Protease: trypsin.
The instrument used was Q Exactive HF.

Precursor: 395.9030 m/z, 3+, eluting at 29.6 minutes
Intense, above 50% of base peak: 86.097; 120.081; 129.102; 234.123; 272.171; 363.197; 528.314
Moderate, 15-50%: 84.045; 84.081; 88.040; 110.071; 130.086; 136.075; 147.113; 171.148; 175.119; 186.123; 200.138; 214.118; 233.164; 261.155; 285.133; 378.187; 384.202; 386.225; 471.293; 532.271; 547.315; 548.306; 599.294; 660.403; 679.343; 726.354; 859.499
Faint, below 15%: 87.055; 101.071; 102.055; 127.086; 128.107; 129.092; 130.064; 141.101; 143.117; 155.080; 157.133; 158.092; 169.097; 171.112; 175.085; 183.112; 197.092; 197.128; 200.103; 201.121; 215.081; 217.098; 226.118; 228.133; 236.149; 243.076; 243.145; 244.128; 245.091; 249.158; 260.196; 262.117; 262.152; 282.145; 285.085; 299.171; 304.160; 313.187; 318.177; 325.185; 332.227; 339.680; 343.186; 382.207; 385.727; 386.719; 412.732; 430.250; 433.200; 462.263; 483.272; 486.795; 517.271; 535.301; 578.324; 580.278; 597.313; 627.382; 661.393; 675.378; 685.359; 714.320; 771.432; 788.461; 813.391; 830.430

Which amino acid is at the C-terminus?
K, that is, lysine.

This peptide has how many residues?
11 amino acid residues.

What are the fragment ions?
147.113  y1 +K
332.227  y3 +GK
547.315  y5 +SQ
660.403  y6 +L
788.461  y7 +Q
859.499  y8 +A
430.250  y8++
486.795  y9++ +L
214.118  b2 +VN
129.102  y1-H2O
130.086  y1-NH3
771.432  y7-NH3
385.727  y7-H2O++
386.225  y7-NH3++
535.301  y10-NH3++
197.092  b2-NH3
186.123  a2
299.171  internal-NLA
313.187  internal-LAQ
84.045  imm. Q-NH3
84.081  imm. K-NH3
86.097  imm. L/I
87.055  imm. N
101.071  imm. Q

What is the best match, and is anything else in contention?
VNLAQLSQGKK
ID confidence: secure
Further peaks fit a co-eluting peptide: FHVVNEVTSR, charge 3, m/z 396.54; its peaks: y1 175.119, y2 262.152, b2 285.133, y3 363.197, b3 384.202, y4 462.263, b4 483.272, b5 597.313, b6 726.354